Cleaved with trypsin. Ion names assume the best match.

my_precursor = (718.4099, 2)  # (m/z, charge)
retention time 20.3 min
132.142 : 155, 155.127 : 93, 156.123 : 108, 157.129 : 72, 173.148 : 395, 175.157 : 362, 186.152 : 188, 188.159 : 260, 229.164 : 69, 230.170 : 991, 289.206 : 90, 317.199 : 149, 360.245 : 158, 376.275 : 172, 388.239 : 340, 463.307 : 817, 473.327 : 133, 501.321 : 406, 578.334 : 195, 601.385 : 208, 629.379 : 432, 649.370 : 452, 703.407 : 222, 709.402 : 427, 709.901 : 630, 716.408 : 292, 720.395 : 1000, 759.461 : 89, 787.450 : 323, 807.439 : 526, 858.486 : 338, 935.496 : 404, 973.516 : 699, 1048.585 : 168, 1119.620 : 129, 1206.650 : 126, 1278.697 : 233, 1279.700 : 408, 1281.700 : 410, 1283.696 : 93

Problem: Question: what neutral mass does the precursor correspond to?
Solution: By the relation M = (m/z − 1.00728) × 2, M is 1434.805 Da.

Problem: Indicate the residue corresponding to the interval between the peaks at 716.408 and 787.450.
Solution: The step is 71.042; alanine (A) has residue mass 71.037 and matches it.

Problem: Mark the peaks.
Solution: 230.170 (tag ion) | 289.206 (a1) | 317.199 (b1) | 360.245 (a2) | 376.275 (y1) | 388.239 (b2) | 463.307 (y2) | 473.327 (a3) | 501.321 (b3) | 578.334 (y3) | 601.385 (a4) | 629.379 (b4) | 649.370 (y4) | 709.402 (prec-H2O++) | 709.901 (prec-NH3++) | 716.408 (b5) | 787.450 (b6) | 807.439 (y6) | 858.486 (b7) | 935.496 (y7) | 973.516 (b8) | 1048.585 (y8) | 1119.620 (y9)

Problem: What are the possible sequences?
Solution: [TMT6plex]-SALQSAADSK[TMT6plex], probability 99%